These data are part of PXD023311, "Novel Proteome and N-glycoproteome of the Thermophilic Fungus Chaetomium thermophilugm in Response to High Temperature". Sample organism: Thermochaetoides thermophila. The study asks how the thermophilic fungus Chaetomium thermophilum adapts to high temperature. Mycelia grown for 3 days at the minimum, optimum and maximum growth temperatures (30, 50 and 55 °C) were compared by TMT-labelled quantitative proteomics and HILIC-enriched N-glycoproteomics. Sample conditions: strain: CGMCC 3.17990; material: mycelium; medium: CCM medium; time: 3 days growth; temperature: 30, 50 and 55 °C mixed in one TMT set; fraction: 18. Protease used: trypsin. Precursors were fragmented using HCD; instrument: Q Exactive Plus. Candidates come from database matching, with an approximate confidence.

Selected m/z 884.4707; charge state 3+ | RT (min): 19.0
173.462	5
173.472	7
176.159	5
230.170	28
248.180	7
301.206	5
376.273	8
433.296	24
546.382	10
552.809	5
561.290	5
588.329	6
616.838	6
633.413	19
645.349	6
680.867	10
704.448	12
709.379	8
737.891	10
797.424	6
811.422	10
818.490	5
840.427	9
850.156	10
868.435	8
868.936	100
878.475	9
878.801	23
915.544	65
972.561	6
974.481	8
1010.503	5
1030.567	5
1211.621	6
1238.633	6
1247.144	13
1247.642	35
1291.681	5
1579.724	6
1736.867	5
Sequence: [TMT6plex]-AMEK[TMT6plex]E[Carbamidomethyl]AGGAGGFDPNASIGK[TMT6plex]
Estimated probability: 85%
Close rivals: none close
Modifications: a TMT 6/10/11-plex tag on the N-terminus, a TMT 6/10/11-plex tag on K4, carbamidomethylation on E5 and a TMT 6/10/11-plex tag on K20; Molecular formula: C106[13C]12H190N27[15N]3O36S; Matched intensity: 75%; Protein match: Putative heat shock protein (CTHT_0055270, G0SBY8)
Annotated peaks:
mz,ion
868.936,b13^2
915.544,y7
230.170,intact tag
433.296,y2
878.801,p-17^3
633.413,y4
704.448,y5
680.867,b9^2
811.422,b12^2
737.891,b11^2
546.382,y3
878.475,p-18^3
974.481,b15^2
709.379,b10^2
376.273,y1
588.329,b6^2
645.349,b8^2
616.838,b7^2
1030.567,y8
301.206,b1
1736.867,b13
561.290,b3
552.809,b5^2
818.490,y6
1291.681,y11